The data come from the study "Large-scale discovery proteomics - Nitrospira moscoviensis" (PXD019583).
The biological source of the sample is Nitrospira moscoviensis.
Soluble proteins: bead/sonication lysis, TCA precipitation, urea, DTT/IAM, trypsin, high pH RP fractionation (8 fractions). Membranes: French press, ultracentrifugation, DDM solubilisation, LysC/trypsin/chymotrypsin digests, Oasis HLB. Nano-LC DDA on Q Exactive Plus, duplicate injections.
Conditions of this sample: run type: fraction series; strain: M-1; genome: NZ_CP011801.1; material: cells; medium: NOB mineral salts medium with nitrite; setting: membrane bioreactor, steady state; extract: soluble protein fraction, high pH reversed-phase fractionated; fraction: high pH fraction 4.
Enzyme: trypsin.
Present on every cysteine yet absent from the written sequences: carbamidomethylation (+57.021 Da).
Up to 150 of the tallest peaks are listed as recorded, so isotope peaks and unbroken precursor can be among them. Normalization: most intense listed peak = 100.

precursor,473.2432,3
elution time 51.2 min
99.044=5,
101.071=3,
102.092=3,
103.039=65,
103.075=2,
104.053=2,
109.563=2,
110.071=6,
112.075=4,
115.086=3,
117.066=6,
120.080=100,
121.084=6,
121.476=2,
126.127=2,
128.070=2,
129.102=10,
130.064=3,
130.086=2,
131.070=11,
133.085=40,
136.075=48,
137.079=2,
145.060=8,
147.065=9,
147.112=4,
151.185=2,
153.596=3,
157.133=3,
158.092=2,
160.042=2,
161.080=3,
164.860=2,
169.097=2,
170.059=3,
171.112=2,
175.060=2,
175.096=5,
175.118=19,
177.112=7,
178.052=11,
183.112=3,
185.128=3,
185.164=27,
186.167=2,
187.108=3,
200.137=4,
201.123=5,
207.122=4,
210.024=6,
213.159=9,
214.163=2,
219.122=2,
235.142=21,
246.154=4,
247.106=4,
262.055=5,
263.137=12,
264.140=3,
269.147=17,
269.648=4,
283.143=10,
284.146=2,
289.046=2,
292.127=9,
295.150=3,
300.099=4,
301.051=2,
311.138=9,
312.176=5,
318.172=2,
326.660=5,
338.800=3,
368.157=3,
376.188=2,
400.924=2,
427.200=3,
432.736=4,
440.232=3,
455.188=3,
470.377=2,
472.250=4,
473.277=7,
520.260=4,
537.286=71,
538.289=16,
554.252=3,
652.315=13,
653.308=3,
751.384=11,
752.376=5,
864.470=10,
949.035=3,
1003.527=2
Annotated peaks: y1 at 175.118 | y2 at 312.176 | y3 at 440.232 | y4 at 537.286 | y4^2+ at 269.147 | y5 at 652.315 | y5^2+ at 326.660 | y6 at 751.384 | y6^2+ at 376.188 | y7 at 864.470 | y7^2+ at 432.736 | b2 at 145.060 | b3 at 292.127 | b4 at 455.188 | b5 at 554.252 | y1-NH3 at 158.092 | y2-NH3 at 295.150 | y4-NH3 at 520.260 | a2 at 117.066 | internal VI-CO at 185.164 | internal VI at 213.159 | internal YV-CO at 235.142 | internal YV at 263.137 | internal FY-CO at 283.143 | internal FY at 311.138 | internal GFY at 368.157 | imm. Q at 101.071 | imm. H at 110.071 | imm. F at 120.080 | imm. Y at 136.075 | imm. F 13C at 121.084 | imm. Y 13C at 137.079 | internal VI-CO 13C at 186.167 | internal VI 13C at 214.163 | internal YV 13C at 264.140 | y4^2+ 13C at 269.648 | internal FY-CO 13C at 284.146 | y4 13C at 538.289
Leading candidate: SGFYVIVDPQHR
Assignment confidence: 99%
Alternative assignments: none in contention
Error: -5.1 ppm | From protein: Uncharacterized protein (NITMOv2_3123, A0A0K2GFZ0) | Residues: 58-69 | Protein's organism: Nitrospira moscoviensis | Measured neutral mass: 1416.708 Da